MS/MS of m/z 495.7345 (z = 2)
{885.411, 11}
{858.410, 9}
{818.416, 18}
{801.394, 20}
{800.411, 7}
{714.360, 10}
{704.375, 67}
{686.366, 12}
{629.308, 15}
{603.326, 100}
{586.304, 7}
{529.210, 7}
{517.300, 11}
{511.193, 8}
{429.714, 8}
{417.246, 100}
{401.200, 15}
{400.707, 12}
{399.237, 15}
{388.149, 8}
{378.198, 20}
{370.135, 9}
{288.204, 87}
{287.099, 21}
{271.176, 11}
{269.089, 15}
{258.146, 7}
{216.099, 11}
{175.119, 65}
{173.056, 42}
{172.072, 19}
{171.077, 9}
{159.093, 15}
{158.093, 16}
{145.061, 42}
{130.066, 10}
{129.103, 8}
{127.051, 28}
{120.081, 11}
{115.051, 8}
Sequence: DGNTWELR
Est. probability: 99%
Also possible: nothing close
Elemental formula: C42H63N13O15 | Precursor error: -2.2 ppm | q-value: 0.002 | Source protein: Dirigent protein (ver2, O80370) | Position in protein: 139-146 | Species: Triticum aestivum | Residues the ladder does not order: D1-G2
Assigned peaks: y1 +R at 175.119 | y2 +L at 288.204 | y3 +E at 417.246 | y4 +W at 603.326 | y5 +T at 704.375 | y6 +N at 818.416 | b2 +DG at 173.056 | b3 +N at 287.099 | b4 +T at 388.149 | y1-NH3 at 158.093 | y2-NH3 at 271.176 | y3-H2O at 399.237 | y4-NH3 at 586.304 | y5-H2O at 686.366 | y6-H2O at 800.411 | y6-NH3 at 801.394 | y6-H2O²⁺ at 400.707 | y6-NH3²⁺ at 401.200 | y7-NH3 at 858.410 | y7-NH3²⁺ at 429.714 | b3-H2O at 269.089 | b4-H2O at 370.135 | a2 at 145.061 | internal GN at 172.072 | internal NT at 216.099 | imm W at 159.093

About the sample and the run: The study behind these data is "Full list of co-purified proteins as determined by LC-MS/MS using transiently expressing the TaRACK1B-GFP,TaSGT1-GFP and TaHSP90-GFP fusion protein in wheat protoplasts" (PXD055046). The sample under study is from Triticum aestivum. GFP-tagged wheat proteins TaRACK1B, TaSGT1 and TaHSP90 were transiently expressed in wheat protoplasts and immunoprecipitated to identify their co-purifying interacting proteins by LC-MS/MS. Each run holds the pull-down of one bait protein. Recorded for this sample: material: protoplasts; genotype: transient expression of TaSGT1-GFP; treatment: bait TaSGT1-GFP; time: 16 h after transfection; extract: immunoprecipitation eluate. Digested with trypsin. The technique used to fragment the peptides was HCD.